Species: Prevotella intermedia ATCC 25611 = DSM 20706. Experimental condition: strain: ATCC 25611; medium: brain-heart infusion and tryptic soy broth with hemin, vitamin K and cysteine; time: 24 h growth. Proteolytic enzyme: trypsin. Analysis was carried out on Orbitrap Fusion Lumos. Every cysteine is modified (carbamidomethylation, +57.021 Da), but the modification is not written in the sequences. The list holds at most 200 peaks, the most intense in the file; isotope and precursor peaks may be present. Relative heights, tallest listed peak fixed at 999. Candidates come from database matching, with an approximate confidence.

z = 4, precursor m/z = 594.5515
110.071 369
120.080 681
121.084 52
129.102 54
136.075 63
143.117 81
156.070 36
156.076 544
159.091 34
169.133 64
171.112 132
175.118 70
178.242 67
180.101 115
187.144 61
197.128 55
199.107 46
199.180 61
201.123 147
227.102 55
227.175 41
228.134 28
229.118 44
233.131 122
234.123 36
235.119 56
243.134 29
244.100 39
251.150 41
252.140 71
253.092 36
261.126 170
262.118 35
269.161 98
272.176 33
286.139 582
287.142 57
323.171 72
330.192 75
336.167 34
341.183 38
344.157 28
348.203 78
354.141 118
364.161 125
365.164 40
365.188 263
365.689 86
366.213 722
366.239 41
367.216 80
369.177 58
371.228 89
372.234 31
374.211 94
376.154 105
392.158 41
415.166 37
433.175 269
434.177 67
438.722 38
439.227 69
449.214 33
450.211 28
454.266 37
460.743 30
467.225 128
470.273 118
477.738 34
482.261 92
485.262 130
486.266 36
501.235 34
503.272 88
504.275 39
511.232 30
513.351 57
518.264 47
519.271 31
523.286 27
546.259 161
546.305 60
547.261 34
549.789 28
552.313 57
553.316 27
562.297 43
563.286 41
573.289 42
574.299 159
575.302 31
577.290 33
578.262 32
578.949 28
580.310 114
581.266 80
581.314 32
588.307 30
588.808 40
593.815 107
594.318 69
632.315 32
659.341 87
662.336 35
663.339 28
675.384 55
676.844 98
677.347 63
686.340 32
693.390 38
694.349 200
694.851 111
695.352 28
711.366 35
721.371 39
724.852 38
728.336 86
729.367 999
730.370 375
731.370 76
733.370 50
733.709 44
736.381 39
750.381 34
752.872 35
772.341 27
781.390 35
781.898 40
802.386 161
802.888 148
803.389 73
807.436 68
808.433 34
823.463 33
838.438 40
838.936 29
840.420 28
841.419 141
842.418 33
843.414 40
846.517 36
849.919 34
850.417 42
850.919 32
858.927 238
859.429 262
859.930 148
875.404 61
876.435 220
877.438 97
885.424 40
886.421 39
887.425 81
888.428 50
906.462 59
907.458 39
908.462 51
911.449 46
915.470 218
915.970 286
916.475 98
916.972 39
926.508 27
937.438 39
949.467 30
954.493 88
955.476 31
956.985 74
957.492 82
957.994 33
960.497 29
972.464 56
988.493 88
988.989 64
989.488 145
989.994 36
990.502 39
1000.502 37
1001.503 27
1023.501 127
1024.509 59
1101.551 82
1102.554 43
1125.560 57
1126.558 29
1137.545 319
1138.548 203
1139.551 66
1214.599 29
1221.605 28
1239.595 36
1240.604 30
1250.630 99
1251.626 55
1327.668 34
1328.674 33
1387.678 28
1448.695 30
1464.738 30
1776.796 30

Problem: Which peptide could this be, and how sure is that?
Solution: IGDLM(+15.99)IITDHINFFPEHPLH
Certainty: near certain, 99%

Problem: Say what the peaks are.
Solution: 729.37 is y6 | 366.21 is y3 | 120.08 is imm F | 286.14 is b3 | 156.08 is y1 | 730.37 is y6 isotope | 110.07 is imm H | 1137.55 is y9 | 915.97 is y15++ isotope | 433.18 is GDLM(+15.99) internal | 365.19 is y6++ | 859.43 is y14++ isotope | 858.93 is y14++ | 876.44 is y7 | 915.47 is y15++ | 1138.55 is y9 isotope | 694.35 is y11++ | 261.13 is LM(+15.99) internal | 802.39 is y13++ | 546.26 is b5 | 574.30 is PEHPL internal | 859.93 is y14++ 2nd isotope | 802.89 is y13++ isotope | 201.12 is DL-CO internal | 171.11 is b2 | 485.26 is y4-H2O | 467.23 is ITDH internal | 1023.50 is y8 | 364.16 is PEH internal | 233.13 is LM(+15.99)-CO internal | 354.14 is TDH internal | 694.85 is y11++ isotope | 376.15 is DLM(+15.99) internal | 1250.63 is y10 | 269.16 is y2 | 676.84 is b12++ | 916.48 is y15++ 2nd isotope | 877.44 is y7 isotope | 374.21 is LM(+15.99)I internal | 482.26 is b5-CH4SO | 503.27 is y4 | 988.49 is b9 | 659.34 is b6 | 365.69 is y6++ isotope | 1101.55 is b19-H2O++ | 143.12 is a2 | 367.22 is y3 isotope | 348.20 is y3-H2O | 731.37 is y6 2nd isotope | 803.39 is y13++ 2nd isotope | 252.14 is y4++ | 434.18 is GDLM(+15.99) internal isotope | 1139.55 is y9 2nd isotope | 677.35 is b12++ isotope | 199.18 is II-CO internal | 906.46 is y15-H2O++ | 1024.51 is y8 isotope | 1125.56 is b10 | 287.14 is b3 isotope | 235.12 is HP internal | 1251.63 is y10 isotope | 227.10 is PE internal | 121.08 is imm F isotope | 518.26 is a5 | 199.11 is PE-CO internal | 229.12 is DL internal | 850.42 is y14-NH3++ | 227.18 is II internal | 251.15 is y2-H2O | 563.29 is b10++ | 365.16 is PEH internal isotope | 504.28 is y4 isotope | 916.97 is y15++ 3rd isotope | 438.72 is y7++ | 253.09 is DH internal | 486.27 is y4-H2O isotope | 234.12 is NF-CO internal | 262.12 is NF internal | 750.38 is b13++ | 849.92 is y14-H2O++ | 547.26 is b5 isotope | 632.32 is y5 | 850.92 is y14-NH3++ isotope | 519.27 is a5 isotope | 575.30 is PEHPL internal isotope | 511.23 is FPEH internal | 1126.56 is b10 isotope | 1387.68 is y11 | 228.13 is IN internal | 695.35 is y11++ 2nd isotope

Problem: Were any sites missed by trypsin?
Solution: None were missed.

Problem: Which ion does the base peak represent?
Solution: m/z 729.367 is identified as y6, representing the last 6 residues (PEHPLH), charge 1+.

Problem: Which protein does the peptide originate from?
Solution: Purine nucleoside phosphorylase (CTI16_02890, A0A246EUJ0), residues 121 to 140 (shared; other genes: 8).

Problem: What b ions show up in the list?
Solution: b2, b3, b5, b6, b9, b10, b12 and b13.